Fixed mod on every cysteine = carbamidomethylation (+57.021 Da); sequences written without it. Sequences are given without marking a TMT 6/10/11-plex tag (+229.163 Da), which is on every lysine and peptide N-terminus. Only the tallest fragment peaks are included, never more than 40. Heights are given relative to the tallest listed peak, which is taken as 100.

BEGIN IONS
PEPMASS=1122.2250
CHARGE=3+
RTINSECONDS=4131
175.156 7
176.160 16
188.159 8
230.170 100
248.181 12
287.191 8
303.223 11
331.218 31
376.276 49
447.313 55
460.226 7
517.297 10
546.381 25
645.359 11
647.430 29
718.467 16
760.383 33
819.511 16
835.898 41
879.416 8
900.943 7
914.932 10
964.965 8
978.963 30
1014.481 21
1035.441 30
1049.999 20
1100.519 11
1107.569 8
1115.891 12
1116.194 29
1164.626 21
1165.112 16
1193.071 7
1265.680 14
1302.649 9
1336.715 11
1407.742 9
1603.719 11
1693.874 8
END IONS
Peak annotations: 376.28 y1; 447.31 y2; 546.38 y3; 647.43 y4; 718.47 y5; 819.51 y6; 1164.63 y9; 1265.68 y10; 1336.72 y11; 1407.74 y12; 1693.87 y15; 1165.11 y18 2+; 1302.65 y20 2+; 331.22 b1; 517.30 b2; 645.36 b3; 760.38 b4; 1035.44 b6; 835.90 b9 2+; 879.42 b10 2+; 914.93 b11 2+; 978.96 b12 2+; 1014.48 b13 2+; 1050.00 b14 2+; 1100.52 b15 2+; 1193.07 b17 2+; 303.22 a1; 1115.89 precursor-H2O 3+; 230.17 whole tag
Call: TWQDCDYKDSAQAATGQCTATVAK isolated at M+1 (probable, 90%)
Formula: C134[13C]12H230N35[15N]3O48S2
Theoretical neutral mass: 3362.6480 Da
Order not shown by the fragments: C5-D6, Y7-D9, G16-Q17

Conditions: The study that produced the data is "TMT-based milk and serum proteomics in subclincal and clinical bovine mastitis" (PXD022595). The sample comes from Bos taurus. BCA protein assay; 35 µg protein reduced (DTT), alkylated (IAA), acetone-precipitated, trypsin-digested; TMT sixplex labelling with pooled internal standard; DDA LC-MS/MS on Q Exactive. The sample: material: serum. The peptides result from digestion with trypsin. Instrument | Q Exactive.